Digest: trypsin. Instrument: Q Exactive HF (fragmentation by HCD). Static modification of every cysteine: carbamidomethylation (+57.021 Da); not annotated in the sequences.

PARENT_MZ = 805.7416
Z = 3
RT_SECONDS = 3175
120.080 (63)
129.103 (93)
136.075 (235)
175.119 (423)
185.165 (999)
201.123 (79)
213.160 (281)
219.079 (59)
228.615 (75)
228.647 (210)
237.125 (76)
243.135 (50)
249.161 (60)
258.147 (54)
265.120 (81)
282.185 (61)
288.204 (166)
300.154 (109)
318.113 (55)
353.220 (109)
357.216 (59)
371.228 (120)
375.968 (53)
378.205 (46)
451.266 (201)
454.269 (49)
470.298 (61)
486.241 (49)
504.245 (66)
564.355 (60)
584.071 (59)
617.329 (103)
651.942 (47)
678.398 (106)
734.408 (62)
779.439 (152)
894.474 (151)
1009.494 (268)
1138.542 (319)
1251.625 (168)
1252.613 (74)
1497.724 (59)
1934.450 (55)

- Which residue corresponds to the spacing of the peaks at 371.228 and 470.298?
  Observed 99.070, residue mass 99.068, matched to valine (V).

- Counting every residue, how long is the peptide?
  21 residues in total.

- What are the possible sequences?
  VISAVTYIADMLEDDTNLYLR
Probability: 0.99
Could also be: none found

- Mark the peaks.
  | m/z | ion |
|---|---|
| 185.165 | a2 |
| 175.119 | y1 |
| 1138.542 | y9 |
| 213.160 | b2 |
| 1009.494 | y8 |
| 136.075 | Imm-Y |
| 451.266 | y3 |
| 1251.625 | y10 |
| 288.204 | y2 |
| 779.439 | y6 |
| 894.474 | y7 |
| 371.228 | b4 |
| 300.154 | internal IAD |
| 353.220 | b4-18 |
| 678.398 | y5 |
| 265.120 | internal TY |
| 201.123 | internal IS |
| 237.125 | internal TY-28 |
| 734.408 | b7 |
| 282.185 | b3-18 |
| 470.298 | b5 |
| 564.355 | y4 |
| 318.113 | internal ADM |
| 258.147 | internal SAV |
| 243.135 | internal LE |
| 378.205 | internal TYI |

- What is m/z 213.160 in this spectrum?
  That's b2 at m/z 213.160, in other words the first 2 residues (VI), charge 1+.